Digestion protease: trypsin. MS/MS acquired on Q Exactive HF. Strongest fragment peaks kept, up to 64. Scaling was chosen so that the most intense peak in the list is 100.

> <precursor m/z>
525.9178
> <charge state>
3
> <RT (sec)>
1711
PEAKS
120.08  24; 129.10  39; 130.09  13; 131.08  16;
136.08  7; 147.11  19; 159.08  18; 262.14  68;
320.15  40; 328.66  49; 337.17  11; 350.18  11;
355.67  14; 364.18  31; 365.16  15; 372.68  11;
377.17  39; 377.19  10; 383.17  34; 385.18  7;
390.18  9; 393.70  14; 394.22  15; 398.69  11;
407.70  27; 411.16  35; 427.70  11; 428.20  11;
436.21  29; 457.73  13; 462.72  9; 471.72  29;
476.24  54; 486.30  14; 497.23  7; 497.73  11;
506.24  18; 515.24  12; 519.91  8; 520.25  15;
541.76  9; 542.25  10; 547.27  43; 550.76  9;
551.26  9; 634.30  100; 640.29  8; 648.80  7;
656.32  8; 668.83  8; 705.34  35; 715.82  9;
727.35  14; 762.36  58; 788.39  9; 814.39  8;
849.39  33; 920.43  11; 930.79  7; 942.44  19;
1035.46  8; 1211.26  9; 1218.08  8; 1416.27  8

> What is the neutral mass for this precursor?
The neutral mass is 1574.732 Da, from (m/z − 1.00728) × 3.

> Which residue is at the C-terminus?
K, lysine.

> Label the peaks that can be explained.
147.11	y1 +K
262.14	y2 +D
377.17	y3 +D
476.24	y4 +V
547.27	y5 +A
634.30	y6 +S
705.34	y7 +A
762.36	y8 +G
849.39	y9 +S
920.43	y10 +A
1035.46	y11 +D
394.22	b3 +KQH
656.32	b5 +FD
328.66	b5^2
727.35	b6 +A
364.18	b6^2
814.39	b7 +S
407.70	b7^2
436.21	b8^2 +G
942.44	b9 +A
471.72	b9^2
515.24	b10^2 +S
550.76	b11^2 +A
129.10	y1-H2O
130.09	y1-NH3
372.68	y8-H2O^2
120.08	b2-H2O^2
377.19	b3-NH3
320.15	b5-NH3^2
355.67	b6-NH3^2
398.69	b7-H2O^2
427.70	b8-NH3^2
462.72	b9-H2O^2
506.24	b10-H2O^2
541.76	b11-H2O^2
648.80	b13-H2O^2
519.91	prec-H2O^3
520.25	prec-NH3^3
131.08	AS-CO internal
159.08	AS internal
428.20	b8-NH3^2 13C
542.25	b11-H2O^2 13C
551.26	b11^2 13C

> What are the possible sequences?
1) KQHFDASGASAVDDK | high, 99%

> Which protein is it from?
AAA family ATPase (CDC48, Q59WG3), residues 8 to 22.

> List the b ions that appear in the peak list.
b3, b5, b6, b7, b8, b9, b10 and b11.